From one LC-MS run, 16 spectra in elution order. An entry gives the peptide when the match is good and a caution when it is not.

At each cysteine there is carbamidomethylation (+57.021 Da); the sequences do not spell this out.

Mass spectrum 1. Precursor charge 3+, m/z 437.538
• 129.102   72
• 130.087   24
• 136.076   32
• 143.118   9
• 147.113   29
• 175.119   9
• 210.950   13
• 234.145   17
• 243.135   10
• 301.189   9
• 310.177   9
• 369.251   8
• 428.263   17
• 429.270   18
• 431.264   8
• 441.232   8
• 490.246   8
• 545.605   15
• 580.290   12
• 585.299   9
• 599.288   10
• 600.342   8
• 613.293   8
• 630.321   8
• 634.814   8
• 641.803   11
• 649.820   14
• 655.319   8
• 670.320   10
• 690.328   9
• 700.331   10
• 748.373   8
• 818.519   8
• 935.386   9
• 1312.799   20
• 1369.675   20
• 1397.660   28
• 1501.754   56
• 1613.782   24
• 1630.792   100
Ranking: unassigned

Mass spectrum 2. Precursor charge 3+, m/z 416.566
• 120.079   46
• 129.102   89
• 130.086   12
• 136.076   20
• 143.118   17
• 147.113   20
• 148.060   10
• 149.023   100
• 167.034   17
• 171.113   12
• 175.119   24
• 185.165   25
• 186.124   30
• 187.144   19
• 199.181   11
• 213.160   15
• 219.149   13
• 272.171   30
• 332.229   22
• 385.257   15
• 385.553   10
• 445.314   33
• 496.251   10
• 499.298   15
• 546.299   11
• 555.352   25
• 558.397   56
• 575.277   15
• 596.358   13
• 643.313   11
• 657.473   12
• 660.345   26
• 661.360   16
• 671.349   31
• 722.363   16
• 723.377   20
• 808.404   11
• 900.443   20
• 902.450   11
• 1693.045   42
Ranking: {"VAVGIHGNDIPR": 0.90}
Elemental formula: C54H90N18O16
Peaks accounted for: a2 at 143.12, b2 at 171.11, y1 at 175.12, y2 at 272.17, y3 at 385.26, y6 at 671.35, y7 at 808.40

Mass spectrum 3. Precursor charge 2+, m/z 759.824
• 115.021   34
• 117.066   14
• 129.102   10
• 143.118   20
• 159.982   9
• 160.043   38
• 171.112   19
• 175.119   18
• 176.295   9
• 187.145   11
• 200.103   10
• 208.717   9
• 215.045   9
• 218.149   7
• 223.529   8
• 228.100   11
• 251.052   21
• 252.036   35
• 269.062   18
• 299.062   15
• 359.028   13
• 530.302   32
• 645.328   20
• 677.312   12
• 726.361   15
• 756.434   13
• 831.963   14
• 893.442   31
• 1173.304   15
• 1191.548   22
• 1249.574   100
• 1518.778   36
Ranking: unknown

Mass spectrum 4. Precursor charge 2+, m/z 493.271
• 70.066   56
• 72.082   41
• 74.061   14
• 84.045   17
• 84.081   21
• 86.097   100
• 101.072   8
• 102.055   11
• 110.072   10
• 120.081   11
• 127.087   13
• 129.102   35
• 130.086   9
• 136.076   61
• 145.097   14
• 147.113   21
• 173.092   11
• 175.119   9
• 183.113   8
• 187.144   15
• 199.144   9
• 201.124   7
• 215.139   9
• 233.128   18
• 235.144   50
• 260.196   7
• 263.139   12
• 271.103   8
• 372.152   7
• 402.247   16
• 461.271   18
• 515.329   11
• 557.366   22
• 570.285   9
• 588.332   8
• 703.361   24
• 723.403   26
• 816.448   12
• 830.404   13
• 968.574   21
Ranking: {"YVYVGGSLK": 0.70}
Peaks accounted for: Imm-V at 72.08, Imm-K-NH3 at 84.08, Imm-L/I at 86.10, y1-H2O at 129.10, y1-NH3 at 130.09, Imm-Y at 136.08, y1 at 147.11, internal SL-H2O at 183.11, internal SL at 201.12, a2 at 235.14, y2 at 260.20, b2 at 263.14, y5 at 461.27, y7 at 723.40

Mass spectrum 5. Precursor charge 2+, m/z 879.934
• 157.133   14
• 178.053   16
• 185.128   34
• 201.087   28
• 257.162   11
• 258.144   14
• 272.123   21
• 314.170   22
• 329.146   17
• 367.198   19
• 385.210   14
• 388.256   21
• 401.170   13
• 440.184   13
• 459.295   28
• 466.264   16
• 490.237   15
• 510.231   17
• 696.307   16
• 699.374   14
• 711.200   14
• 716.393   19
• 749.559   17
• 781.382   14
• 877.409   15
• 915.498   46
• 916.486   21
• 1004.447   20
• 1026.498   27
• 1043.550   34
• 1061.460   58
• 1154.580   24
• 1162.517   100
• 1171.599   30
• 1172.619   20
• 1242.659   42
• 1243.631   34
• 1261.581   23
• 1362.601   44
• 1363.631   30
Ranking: {"IPSVTVTGGEAQEGSNGR": 0.90}
Elemental formula: C71H119N23O29
Peaks accounted for: internal VTG at 258.14, internal EAQ at 329.15, internal PSVT at 385.21, y5 at 490.24, y10 at 1004.45, y11 at 1061.46, y12 at 1162.52, y13 at 1261.58, y14 at 1362.60

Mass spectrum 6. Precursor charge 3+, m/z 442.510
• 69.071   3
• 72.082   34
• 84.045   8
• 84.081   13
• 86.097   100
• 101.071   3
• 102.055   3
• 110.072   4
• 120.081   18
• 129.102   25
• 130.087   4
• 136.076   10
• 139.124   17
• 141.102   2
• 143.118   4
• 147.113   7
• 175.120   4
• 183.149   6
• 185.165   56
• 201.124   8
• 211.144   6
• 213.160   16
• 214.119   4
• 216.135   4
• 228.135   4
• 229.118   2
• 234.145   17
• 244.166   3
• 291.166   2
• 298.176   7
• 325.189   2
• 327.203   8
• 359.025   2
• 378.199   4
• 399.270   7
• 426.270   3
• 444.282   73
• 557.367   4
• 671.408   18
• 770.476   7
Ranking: none found
A peptide near this m/z would explain some peaks: IVNIPISK/2 at m/z 442.28, with y1 at 147.11, b2 at 213.16, y2 at 234.15, b3 at 327.20, y4 at 444.28, y5 at 557.37, y6 at 671.41, y7 at 770.48

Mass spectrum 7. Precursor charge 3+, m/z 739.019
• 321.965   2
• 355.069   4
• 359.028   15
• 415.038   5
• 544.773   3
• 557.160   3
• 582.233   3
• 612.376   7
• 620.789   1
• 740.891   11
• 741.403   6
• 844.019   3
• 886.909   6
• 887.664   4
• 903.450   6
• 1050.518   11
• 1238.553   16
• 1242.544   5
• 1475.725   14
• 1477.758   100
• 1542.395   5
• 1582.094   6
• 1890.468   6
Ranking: unassigned

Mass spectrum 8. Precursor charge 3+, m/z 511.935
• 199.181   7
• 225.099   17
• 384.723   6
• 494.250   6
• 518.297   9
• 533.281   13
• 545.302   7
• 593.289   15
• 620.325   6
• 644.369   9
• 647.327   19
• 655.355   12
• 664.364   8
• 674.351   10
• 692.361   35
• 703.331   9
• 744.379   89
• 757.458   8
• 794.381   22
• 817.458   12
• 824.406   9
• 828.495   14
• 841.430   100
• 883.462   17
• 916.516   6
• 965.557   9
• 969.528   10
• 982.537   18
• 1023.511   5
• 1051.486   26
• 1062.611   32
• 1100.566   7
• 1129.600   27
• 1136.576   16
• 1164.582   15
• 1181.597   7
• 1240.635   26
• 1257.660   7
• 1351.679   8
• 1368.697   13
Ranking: {"KYATEVPPNFNPR selected as M+1": 0.90}
Elemental formula: C70H105N19O20
Peaks accounted for: y4 at 533.28, b5 at 593.29, y5 at 647.33, a6 at 664.36, b6-H2O at 674.35, b6 at 692.36, y6 at 744.38, y7-NH3 at 824.41, y7 at 841.43
Likely interfering peptide: SHPFPHAIVAGIER/3 at m/z 510.94, with b2 at 225.10, y5 at 545.30, y6 at 644.37, b6 at 703.33, y7 at 757.46, y8 at 828.50, y9 at 965.56, y10 at 1062.61

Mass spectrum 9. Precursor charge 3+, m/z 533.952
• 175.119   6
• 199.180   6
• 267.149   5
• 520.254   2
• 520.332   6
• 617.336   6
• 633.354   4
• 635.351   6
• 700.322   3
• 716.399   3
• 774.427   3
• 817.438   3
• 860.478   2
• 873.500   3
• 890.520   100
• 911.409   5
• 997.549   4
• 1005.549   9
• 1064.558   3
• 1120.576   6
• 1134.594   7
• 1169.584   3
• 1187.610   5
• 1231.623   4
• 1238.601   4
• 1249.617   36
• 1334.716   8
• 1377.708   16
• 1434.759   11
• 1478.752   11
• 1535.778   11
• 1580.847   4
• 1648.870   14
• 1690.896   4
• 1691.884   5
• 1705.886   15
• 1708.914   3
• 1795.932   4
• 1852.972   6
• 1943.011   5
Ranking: none found
A peptide near this m/z would explain some peaks: IIAEQFVSIHHNLLTNASK/4 at m/z 534.55, with y6 at 633.35, y8 at 860.48, y9 at 997.55, y12 at 1334.72, y14 at 1580.85, y15 at 1708.91

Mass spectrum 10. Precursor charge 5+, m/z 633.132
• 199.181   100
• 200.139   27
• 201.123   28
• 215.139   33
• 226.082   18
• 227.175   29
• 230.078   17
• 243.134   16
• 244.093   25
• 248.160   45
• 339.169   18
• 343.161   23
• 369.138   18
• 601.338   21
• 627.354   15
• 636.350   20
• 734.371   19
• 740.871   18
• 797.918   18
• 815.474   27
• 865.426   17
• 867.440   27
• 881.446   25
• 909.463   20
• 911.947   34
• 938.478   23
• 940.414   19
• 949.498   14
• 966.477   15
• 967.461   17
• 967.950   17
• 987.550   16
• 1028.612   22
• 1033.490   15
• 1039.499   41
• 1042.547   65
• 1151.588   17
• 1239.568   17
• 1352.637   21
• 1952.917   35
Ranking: no reliable match

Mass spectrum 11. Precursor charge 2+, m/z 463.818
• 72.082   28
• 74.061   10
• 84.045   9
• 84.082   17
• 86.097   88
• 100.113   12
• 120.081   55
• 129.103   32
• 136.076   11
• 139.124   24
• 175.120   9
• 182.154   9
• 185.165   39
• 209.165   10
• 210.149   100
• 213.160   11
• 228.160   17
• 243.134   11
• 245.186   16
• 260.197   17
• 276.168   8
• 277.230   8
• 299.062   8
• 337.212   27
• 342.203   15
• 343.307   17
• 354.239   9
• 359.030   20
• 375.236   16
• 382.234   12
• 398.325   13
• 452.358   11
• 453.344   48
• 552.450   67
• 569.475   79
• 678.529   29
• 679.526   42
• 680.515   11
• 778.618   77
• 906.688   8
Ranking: not identified

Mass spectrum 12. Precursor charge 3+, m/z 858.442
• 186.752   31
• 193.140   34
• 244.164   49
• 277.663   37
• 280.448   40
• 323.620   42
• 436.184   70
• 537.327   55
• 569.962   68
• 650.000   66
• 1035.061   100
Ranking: no confident match

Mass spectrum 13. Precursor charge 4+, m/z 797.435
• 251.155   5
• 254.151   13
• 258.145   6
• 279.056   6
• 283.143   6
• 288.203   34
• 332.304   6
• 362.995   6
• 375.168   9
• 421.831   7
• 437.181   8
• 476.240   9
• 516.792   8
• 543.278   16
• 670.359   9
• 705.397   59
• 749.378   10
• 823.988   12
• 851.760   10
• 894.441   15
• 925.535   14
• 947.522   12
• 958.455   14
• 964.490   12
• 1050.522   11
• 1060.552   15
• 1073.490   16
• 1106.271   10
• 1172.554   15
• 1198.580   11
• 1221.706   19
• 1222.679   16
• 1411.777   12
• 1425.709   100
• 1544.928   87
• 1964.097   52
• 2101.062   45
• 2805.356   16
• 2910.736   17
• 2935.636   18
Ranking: {"ILKEEGVGSFYNGFTPILFKQIPYNIAK": 0.60}
Peaks accounted for: internal PYN at 375.17, y6 at 705.40, y16^2 at 925.54, y10 at 1221.71, y13 at 1544.93, y17 at 1964.10

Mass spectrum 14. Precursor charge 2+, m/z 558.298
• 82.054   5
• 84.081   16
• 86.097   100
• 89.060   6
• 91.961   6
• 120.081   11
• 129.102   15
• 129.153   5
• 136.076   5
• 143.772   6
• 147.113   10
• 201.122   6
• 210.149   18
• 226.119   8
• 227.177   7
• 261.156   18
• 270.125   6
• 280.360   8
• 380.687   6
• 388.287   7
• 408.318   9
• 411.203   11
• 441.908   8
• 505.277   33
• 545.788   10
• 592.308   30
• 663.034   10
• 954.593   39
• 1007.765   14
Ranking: {"(-17.03)-QWILSPFNK": 0.90}
Elemental formula: C55H78N12O13
Peaks accounted for: Imm-K-NH3 at 84.08, Imm-L/I at 86.10, Imm-F at 120.08, y1-H2O at 129.10, y1 at 147.11, internal LS at 201.12, internal IL at 227.18, y2 at 261.16, a2 at 270.13, b3 at 411.20, y4 at 505.28, y5 at 592.31

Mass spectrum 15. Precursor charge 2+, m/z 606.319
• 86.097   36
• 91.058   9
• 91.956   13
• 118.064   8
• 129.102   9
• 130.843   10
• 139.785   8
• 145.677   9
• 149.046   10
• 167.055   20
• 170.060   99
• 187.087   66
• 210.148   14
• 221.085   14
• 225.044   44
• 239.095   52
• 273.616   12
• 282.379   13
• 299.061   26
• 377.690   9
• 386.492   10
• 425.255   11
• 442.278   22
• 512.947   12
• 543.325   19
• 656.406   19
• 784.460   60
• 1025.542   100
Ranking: {"WSK(+42.01)HQQTVR": 0.35}
Peaks accounted for: y8 at 1025.54

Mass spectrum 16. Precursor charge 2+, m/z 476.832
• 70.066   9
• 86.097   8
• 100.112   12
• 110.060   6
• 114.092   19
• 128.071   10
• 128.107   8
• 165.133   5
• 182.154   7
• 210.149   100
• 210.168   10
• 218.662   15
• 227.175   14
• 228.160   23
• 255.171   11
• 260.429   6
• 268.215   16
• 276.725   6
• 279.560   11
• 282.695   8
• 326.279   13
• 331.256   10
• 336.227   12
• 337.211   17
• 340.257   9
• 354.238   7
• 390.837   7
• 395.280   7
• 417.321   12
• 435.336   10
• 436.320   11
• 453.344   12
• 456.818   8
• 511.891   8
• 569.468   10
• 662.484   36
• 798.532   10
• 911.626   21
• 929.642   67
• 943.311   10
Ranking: unassigned

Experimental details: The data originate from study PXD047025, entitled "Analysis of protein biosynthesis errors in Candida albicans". The sample material stems from Candida albicans. The sample: strain: T0; genotype: wild type; material: cells; medium: YPD; time: exponential phase (OD 1.0-1.5). enzyme=trypsin. The mass spectrometer was Q Exactive.